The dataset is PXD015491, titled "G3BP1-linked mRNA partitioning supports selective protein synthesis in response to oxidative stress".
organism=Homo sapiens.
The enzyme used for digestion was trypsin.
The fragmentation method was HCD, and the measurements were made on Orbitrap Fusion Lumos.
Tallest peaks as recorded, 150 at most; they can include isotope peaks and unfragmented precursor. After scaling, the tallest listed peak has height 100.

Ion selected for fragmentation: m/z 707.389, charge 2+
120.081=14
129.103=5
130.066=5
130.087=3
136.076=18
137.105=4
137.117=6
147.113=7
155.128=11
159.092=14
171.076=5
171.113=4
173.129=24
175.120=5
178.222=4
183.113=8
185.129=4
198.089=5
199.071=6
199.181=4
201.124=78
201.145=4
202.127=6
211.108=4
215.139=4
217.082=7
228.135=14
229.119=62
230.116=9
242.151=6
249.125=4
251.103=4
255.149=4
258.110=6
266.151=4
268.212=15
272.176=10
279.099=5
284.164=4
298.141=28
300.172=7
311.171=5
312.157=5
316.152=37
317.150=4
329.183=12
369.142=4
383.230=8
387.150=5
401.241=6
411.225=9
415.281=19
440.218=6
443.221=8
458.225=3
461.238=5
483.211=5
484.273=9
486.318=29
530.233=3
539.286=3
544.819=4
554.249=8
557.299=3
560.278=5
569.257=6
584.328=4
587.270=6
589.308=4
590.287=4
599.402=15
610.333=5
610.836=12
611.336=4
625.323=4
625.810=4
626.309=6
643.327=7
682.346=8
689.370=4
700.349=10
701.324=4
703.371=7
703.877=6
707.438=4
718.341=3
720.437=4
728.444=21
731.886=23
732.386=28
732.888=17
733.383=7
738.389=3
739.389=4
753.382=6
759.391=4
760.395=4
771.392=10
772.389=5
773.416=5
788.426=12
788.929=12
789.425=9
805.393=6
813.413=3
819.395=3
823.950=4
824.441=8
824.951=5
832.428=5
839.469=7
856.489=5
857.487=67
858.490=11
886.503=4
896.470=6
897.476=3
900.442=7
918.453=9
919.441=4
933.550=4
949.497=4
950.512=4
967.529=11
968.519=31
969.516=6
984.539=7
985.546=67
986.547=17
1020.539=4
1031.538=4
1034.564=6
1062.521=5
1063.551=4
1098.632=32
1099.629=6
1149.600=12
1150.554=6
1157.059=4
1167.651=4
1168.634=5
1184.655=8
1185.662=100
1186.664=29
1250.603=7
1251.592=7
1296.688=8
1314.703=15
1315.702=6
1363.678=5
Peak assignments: 155.128: y1 +K(+8.01) | 268.212: y2 +L | 415.281: y3 +F | 486.318: y4 +A | 599.402: y5 +I | 728.444: y6 +E | 857.487: y7 +E | 985.546: y8 +Q | 1098.632: y9 +L | 1185.662: y10 +S | 1314.703: y11 +E | 229.119: b2 +VE | 316.152: b3 +S | 557.299: b5 +LQ | 137.117: y1-H2O | 967.529: y8-H2O | 968.519: y8-NH3 | 484.273: y8-H2O²⁺ | 1167.651: y10-H2O | 1168.634: y10-NH3 | 584.328: y10-H2O²⁺ | 1296.688: y11-H2O | 211.108: b2-H2O | 298.141: b3-H2O | 411.225: b4-H2O | 539.286: b5-H2O | 201.124: a2 | 185.129: int IA | 199.071: int ES-H2O | 217.082: int ES | 230.116: int QE-CO | 242.151: int LQ | 258.110: int QE | 311.171: int SLQ-H2O | 329.183: int SLQ | 369.142: int QEE-H2O | 387.150: int QEE | 458.225: int ESLQ | 461.238: int EIAF | 120.081: imm. F | 202.127: a2 M+1 | 858.490: y7 M+1 | 969.516: y8-NH3 M+1 | 986.547: y8 M+1 | 1099.629: y9 M+1 | 1186.664: y10 M+1 | 1315.702: y11 M+1
Best candidate: VESLQEEIAFLK(+8.01) [near certain, 99%]
PTMs: a heavy SILAC label on K12
Monoisotopic mass: 1412.7642 Da
Bond coverage: 11 of 11
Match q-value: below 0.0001
Organism: Homo sapiens
Measured neutral mass: 1412.763 Da